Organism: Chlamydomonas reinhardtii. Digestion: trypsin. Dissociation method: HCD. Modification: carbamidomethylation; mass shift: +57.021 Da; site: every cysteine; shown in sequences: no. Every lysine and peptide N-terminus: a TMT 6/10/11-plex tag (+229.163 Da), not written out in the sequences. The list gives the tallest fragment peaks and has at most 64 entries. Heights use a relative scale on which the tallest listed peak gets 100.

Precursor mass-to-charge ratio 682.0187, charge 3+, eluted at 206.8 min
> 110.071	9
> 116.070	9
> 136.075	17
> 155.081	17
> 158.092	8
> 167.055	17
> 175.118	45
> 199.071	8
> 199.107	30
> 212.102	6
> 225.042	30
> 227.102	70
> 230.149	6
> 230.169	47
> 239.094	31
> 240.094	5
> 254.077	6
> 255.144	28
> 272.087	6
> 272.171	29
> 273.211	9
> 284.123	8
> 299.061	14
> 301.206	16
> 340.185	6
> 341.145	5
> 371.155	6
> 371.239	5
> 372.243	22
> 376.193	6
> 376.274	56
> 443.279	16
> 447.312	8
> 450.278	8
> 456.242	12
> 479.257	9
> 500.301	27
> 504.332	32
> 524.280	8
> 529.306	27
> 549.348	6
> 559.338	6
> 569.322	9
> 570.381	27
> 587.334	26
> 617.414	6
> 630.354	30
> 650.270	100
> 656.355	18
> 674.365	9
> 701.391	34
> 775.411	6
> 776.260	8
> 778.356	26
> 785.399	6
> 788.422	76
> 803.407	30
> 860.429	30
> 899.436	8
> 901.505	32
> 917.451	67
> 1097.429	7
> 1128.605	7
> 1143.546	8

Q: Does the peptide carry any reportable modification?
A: No.

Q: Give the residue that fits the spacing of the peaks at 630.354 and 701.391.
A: The match is alanine (A): gap 71.037, residue mass 71.037.

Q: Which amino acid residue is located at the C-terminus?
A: Arginine, written R.

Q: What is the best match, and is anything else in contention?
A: AAAGSSEGGPELSATGTVPR
Reliability: 99%
Also possible: none in contention

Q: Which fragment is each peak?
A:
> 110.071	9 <?>
> 116.070	9 <?>
> 136.075	17 <?>
> 155.081	17 <internal GP>
> 158.092	8 <y1-NH3>
> 167.055	17 <?>
> 175.118	45 <y1>
> 199.071	8 <?>
> 199.107	30 <internal PE-CO>
> 212.102	6 <internal GGP>
> 225.042	30 <?>
> 227.102	70 <internal PE>
> 230.149	6 <?>
> 230.169	47 <cleaved tag>
> 239.094	31 <?>
> 240.094	5 <?>
> 254.077	6 <?>
> 255.144	28 <y2-NH3>
> 272.087	6 <?>
> 272.171	29 <y2>
> 273.211	9 <a1>
> 284.123	8 <internal GPE>
> 299.061	14 <?>
> 301.206	16 <b1>
> 340.185	6 <internal PEL>
> 341.145	5 <internal EGGP>
> 371.155	6 <?>
> 371.239	5 <y3>
> 372.243	22 <b2>
> 376.193	6 <?>
> 376.274	56 <?>
> 443.279	16 <b3>
> 447.312	8 <?>
> 450.278	8 <?>
> 456.242	12 <?>
> 479.257	9 <?>
> 500.301	27 <b4>
> 504.332	32 <?>
> 524.280	8 <?>
> 529.306	27 <y5>
> 549.348	6 <?>
> 559.338	6 <a5>
> 569.322	9 <b5-H2O>
> 570.381	27 <?>
> 587.334	26 <b5>
> 617.414	6 <?>
> 630.354	30 <y6>
> 650.270	100 <?>
> 656.355	18 <b6-H2O>
> 674.365	9 <b6>
> 701.391	34 <y7>
> 775.411	6 <a7>
> 776.260	8 <?>
> 778.356	26 <?>
> 785.399	6 <b7-H2O>
> 788.422	76 <y8>
> 803.407	30 <b7>
> 860.429	30 <b8>
> 899.436	8 <b9-H2O>
> 901.505	32 <y9>
> 917.451	67 <b9>
> 1097.429	7 <?>
> 1128.605	7 <?>
> 1143.546	8 <b11>

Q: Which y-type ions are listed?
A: y1, y2, y3, y5, y6, y7, y8 and y9.

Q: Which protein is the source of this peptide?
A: Uncharacterized protein (CHLRE_14g624900v5, A8IUF4), residues 670 to 689.

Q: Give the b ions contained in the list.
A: b1, b2, b3, b4, b5, b6, b7, b8, b9 and b11.

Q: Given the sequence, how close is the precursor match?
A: Calculated m/z 682.0218 implies an error of -4.5 ppm.